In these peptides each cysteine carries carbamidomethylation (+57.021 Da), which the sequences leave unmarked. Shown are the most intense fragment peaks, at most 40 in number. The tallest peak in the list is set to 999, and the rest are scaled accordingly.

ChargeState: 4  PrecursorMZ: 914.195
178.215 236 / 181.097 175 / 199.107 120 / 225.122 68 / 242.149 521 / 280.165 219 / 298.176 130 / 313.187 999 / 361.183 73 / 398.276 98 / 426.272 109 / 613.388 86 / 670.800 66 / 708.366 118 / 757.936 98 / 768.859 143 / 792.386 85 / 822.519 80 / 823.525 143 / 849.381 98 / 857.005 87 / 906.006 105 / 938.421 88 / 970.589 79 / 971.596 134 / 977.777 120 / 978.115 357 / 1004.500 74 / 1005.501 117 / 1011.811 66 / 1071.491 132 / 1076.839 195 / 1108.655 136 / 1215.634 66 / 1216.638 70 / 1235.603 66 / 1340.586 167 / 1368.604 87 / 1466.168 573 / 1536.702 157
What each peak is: y(3) +GER = 361.183, y(3)^2+ = 181.097, y(6) +YAL = 708.366, y(8) +DD = 938.421, y(10) +CK(gg) = 1340.586, y(10)^2+ = 670.800, y(12) +PV = 1536.702, y(12)^2+ = 768.859, y(25)^2+ = 1466.168, y(25)^3+ = 977.777, y(28)^3+ +PTV = 1076.839, b(2) +IQ = 242.149, b(3) +A = 313.187, b(4) +L = 426.272, b(2)-NH3 = 225.122, a(4) = 398.276, internal-PT = 199.107, internal-PTV-H2O = 280.165, internal-PTV = 298.176, y(25)^3+ isotope = 978.115
First choice: IQALPTVPVTEEHVGSGLECPVCK(gg)DDYALGER
Probability: 90%
Mods: a diglycine remnant of ubiquitin on K24; Formula: C156H249N43O54S2; Calculated mass: 3652.7501 Da; Bonds covered: 9 of 31; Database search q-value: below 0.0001; Species: Homo sapiens; Stretches of unproven order: I1-Q2, P5-V7, P8-C20, P21-V22, C23-K24, Y27-L29, G30-R32

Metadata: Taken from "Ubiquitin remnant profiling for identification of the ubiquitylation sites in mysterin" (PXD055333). The material is from Homo sapiens. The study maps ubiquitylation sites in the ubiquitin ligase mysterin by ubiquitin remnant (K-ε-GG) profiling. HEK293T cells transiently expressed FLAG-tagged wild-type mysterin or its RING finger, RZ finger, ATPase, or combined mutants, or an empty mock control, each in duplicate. Sample conditions: strain: HEK293T; material: cells; genotype: mysterin wild type overexpression; extract: K-ε-GG ubiquitin remnant peptide enrichment. Proteolysis: trypsin. Spectra were acquired by HCD fragmentation; the instrument was Orbitrap Fusion Lumos.